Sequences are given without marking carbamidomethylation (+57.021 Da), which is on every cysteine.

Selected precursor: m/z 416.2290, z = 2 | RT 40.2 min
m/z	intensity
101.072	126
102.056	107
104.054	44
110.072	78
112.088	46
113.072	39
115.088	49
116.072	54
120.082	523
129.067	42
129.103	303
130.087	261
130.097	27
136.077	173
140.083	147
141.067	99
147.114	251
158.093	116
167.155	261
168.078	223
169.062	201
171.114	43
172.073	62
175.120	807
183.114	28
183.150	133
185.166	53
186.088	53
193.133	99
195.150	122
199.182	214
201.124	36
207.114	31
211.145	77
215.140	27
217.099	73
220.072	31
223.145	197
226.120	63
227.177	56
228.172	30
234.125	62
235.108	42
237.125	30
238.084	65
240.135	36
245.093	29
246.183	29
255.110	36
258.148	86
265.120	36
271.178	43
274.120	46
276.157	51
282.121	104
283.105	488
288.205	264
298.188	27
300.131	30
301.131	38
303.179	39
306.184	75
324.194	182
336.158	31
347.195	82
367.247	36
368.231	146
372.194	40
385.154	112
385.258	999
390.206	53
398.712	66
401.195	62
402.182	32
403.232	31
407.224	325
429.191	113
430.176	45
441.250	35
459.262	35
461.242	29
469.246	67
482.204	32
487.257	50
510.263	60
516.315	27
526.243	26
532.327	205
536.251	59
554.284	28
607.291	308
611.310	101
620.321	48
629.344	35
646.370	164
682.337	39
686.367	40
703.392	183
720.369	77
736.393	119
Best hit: QGNFPIR (99%)
Mods: none
Theoretical neutral mass: 830.4399 Da
Mass error: +4.3 ppm
Species: Candida albicans
Measured neutral mass: 830.443 Da
Matched peaks:
y1 175.120
y2 288.205
y3 385.258
y4 532.327
y5 646.370
y6 703.392
b2 186.088
b3 300.131
y2-NH3 271.178
y3-H2O 367.247
y3-NH3 368.231
y5-NH3 629.344
y6-NH3 686.367
b2-H2O 168.078
b2-NH3 169.062
b3-H2O 282.121
b3-NH3 283.105
b4-H2O 429.191
b4-NH3 430.176
b5-H2O 526.243
a1 101.072
a2 158.093
prec-H2O²⁺ 407.224
internal GN 172.073
internal PI-CO 183.150
internal PI 211.145
immonium R-NH3 112.088
immonium F 120.082

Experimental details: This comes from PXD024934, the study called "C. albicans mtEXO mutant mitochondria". The sample was taken from Candida albicans. Sample conditions: material: isolated mitochondria; extract: FASP trypsin digest. The peptides come from proteins digested with trypsin. Note that the data were acquired on LTQ Orbitrap Elite with HCD fragmentation.